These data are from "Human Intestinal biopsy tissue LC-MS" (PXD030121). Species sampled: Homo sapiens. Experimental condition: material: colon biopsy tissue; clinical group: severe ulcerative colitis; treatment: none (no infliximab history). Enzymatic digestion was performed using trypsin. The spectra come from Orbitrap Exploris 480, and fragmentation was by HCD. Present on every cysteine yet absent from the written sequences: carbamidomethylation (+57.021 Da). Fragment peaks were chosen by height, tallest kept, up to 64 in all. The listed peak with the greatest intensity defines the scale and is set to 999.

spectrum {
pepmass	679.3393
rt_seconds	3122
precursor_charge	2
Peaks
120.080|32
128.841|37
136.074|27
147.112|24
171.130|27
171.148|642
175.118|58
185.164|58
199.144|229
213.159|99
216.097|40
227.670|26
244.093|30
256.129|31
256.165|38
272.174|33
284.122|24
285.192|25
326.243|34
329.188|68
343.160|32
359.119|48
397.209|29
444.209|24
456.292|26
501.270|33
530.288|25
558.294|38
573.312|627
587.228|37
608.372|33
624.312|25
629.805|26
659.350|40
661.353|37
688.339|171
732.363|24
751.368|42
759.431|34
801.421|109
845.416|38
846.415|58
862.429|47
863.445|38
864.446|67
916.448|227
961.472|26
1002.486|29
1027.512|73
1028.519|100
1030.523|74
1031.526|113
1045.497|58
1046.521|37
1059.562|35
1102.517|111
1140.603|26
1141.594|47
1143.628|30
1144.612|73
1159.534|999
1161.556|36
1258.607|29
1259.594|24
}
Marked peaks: 120.080 Imm-F | 171.148 a2 | 175.118 y1 | 199.144 b2 | 244.093 int(GGE) | 256.165 b3 | 272.174 y2 | 329.188 y3 | 343.160 int(VGGE) | 359.119 int(GGED) | 573.312 y5 | 629.805 y12 2+ | 688.339 y6 | 801.421 y7 | 916.448 y8 | 1045.497 y9 | 1102.517 y10 | 1159.534 y11 | 1258.607 y12
Proposed peptide: VVGGEDLDPFGPR
Probability correct: 99%
PTMs: none
Theoretical neutral mass: 1356.6674 Da
Precursor error: -2.5 ppm
Bonds covered: 11 of 12
Organism: Homo sapiens
Neutral mass: 1356.664 Da